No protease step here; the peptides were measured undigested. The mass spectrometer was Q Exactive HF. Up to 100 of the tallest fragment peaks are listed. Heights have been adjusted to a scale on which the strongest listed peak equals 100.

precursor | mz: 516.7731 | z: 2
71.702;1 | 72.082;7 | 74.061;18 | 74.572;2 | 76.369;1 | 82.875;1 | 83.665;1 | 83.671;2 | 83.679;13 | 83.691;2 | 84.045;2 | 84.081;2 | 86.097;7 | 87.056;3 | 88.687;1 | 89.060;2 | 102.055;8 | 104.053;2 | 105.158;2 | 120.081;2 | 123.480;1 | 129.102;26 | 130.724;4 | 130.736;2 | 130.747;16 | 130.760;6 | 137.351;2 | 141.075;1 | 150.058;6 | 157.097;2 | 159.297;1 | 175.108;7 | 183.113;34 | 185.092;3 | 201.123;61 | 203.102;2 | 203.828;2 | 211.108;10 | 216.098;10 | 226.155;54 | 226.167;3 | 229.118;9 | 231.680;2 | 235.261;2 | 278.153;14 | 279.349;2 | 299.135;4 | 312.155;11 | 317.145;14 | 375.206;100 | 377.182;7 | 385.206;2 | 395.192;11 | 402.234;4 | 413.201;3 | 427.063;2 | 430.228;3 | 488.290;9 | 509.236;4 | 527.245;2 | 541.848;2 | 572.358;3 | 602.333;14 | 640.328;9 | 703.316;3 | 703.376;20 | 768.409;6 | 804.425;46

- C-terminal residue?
  M (methionine).

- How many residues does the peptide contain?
  The peptide is 9 residues long.

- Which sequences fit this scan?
  EVTTNIPKM
Confidence: 99%

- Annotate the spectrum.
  {"imm(V)": 72.082, "imm(T)": 74.061, "imm(E-18)": 84.045, "imm(K-17)": 84.081, "imm(L/I)": 86.097, "imm(N)": 87.056, "a1": 102.055, "imm(M)": 104.053, "y1": 150.058, "TT-28 internal": 175.108, "TT-18 internal": 185.092, "a2": 201.123, "TT internal": 203.102, "b2-18": 211.108, "TN internal": 216.098, "PK internal": 226.155, "b2": 229.118, "y2": 278.153, "TTN-18 internal": 299.135, "b3-18": 312.155, "TTN internal": 317.145, "y3": 375.206, "b4-18": 413.201, "TTNI internal": 430.228, "y4": 488.290, "b5-18": 527.245, "y5": 602.333, "b6-18": 640.328, "y6": 703.376, "y7": 804.425}

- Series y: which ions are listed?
  y1, y2, y3, y4, y5, y6 and y7.

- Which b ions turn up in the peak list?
  b2.

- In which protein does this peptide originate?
  Volume-regulated anion channel subunit LRRC8D (LRRC8D, Q7L1W4), residues 74 to 82.

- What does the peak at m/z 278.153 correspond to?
  You are looking at y2 at m/z 278.153, which corresponds to the last 2 residues (KM), charge 1+.